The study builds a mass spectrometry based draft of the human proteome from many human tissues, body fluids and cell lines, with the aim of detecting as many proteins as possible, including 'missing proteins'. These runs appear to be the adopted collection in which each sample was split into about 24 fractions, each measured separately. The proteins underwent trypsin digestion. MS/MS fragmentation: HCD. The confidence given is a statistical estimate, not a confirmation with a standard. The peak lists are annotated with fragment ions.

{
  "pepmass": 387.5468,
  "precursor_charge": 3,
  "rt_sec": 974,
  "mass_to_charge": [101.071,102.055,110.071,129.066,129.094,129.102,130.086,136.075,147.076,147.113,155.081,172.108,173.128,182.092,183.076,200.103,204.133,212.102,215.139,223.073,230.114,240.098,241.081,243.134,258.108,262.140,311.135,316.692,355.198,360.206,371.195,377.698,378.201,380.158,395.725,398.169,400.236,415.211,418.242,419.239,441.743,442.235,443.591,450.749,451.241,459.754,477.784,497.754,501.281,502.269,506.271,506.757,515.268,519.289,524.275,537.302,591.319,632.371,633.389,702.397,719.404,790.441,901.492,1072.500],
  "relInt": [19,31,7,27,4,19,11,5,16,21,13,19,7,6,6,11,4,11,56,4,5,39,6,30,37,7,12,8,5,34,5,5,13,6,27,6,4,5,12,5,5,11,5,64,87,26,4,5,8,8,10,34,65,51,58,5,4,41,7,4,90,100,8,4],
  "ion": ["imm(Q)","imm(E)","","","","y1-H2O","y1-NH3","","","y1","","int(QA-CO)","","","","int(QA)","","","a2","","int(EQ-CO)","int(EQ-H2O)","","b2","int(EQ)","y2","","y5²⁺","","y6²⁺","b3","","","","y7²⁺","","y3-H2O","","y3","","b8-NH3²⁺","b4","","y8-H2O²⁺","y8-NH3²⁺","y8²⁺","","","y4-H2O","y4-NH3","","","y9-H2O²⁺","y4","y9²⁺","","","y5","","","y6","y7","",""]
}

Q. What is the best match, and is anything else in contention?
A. IEQASLTRDK
How sure: almost certain
Alternative assignments: nothing close

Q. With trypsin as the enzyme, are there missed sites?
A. It contains 1, located after R8.

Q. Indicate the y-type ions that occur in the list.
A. y1, y2, y3, y4, y5, y6, y7, y8 and y9.